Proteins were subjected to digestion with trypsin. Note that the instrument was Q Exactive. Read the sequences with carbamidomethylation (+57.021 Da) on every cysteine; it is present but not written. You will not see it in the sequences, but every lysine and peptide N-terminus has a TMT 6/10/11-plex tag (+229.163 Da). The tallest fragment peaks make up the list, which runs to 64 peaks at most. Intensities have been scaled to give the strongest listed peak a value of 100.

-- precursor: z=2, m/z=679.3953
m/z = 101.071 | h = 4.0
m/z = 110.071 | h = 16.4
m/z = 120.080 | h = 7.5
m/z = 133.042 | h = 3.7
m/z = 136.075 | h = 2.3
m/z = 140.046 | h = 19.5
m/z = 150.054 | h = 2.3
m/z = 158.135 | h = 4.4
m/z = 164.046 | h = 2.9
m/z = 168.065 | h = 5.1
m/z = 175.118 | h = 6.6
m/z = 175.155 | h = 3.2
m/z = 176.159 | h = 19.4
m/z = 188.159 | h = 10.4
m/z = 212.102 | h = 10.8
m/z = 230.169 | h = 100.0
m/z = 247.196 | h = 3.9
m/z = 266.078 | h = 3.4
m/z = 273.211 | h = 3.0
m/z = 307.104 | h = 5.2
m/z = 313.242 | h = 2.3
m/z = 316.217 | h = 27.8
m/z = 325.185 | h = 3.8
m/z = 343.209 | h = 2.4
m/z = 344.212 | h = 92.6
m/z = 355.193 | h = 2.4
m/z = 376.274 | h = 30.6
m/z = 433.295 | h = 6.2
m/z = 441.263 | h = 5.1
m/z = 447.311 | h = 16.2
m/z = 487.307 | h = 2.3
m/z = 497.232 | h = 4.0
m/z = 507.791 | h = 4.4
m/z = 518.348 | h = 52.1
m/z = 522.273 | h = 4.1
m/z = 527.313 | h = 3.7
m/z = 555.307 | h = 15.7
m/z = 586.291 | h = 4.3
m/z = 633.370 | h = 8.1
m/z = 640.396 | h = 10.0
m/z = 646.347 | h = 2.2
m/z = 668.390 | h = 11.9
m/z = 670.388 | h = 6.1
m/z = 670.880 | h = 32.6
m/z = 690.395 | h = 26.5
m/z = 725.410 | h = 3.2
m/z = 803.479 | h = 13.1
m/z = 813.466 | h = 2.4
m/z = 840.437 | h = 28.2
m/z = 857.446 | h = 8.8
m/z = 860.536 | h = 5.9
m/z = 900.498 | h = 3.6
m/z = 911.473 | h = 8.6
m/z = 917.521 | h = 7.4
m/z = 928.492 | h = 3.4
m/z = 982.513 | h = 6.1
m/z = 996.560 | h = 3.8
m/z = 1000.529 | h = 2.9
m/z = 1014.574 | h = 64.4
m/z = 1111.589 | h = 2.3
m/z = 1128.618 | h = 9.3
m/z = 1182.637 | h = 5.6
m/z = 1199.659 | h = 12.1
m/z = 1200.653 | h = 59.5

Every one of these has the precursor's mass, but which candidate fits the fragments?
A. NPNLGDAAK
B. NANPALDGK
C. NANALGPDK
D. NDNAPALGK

A - NPNLGDAAK. A count of matched b and y ions gives 17 for A, 6 for B, 5 for C and 6 for D.

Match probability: 99%
Fragment annotation:
m/z 212.102: int(PN)
m/z 230.169: cleaved tag
m/z 316.217: a1
m/z 325.185: int(PNL)
m/z 344.212: b1
m/z 376.274: y1
m/z 441.263: b2
m/z 447.311: y2
m/z 497.232: int(PNLGD)
m/z 507.791: y8++
m/z 518.348: y3
m/z 527.313: a3
m/z 555.307: b3
m/z 633.370: y4
m/z 640.396: a4
m/z 668.390: b4
m/z 670.388: precursor-H2O++
m/z 670.880: precursor-NH3++
m/z 690.395: y5
m/z 725.410: b5
m/z 803.479: y6
m/z 840.437: b6
m/z 900.498: y7-NH3
m/z 911.473: b7
m/z 917.521: y7
m/z 982.513: b8
m/z 996.560: y8-H2O
m/z 1014.574: y8